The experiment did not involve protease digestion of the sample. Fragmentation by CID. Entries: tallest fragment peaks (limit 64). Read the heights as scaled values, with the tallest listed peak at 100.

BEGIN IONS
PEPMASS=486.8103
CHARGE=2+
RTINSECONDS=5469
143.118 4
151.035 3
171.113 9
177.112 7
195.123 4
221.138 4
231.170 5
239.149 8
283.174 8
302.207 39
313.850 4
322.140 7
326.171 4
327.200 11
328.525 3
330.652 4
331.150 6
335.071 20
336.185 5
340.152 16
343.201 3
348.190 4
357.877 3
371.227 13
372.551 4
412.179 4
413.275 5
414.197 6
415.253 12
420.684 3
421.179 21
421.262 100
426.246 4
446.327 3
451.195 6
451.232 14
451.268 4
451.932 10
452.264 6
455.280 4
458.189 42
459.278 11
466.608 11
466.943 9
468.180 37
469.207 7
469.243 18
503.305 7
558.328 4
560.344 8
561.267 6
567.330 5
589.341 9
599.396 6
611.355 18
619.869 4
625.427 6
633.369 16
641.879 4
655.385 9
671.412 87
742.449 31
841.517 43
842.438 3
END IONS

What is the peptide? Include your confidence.
IYAPLIAVL
Certainty: almost certain, 99%

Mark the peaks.
y_2 = 231.170, y_3 = 302.207, y_6 = 625.427, b_3 = 348.190, b_5 = 558.328, b_6 = 671.412, b_7 = 742.449, b_8 = 841.517

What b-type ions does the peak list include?
b3, b5, b6, b7 and b8.

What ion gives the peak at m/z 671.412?
mz=671.412; ion=b_6; description=the first 6 residues (IYAPLI), charge 1+

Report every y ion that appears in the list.
y2, y3 and y6.

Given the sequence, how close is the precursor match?
Theoretical m/z = 486.8101, thus error = +0.5 ppm.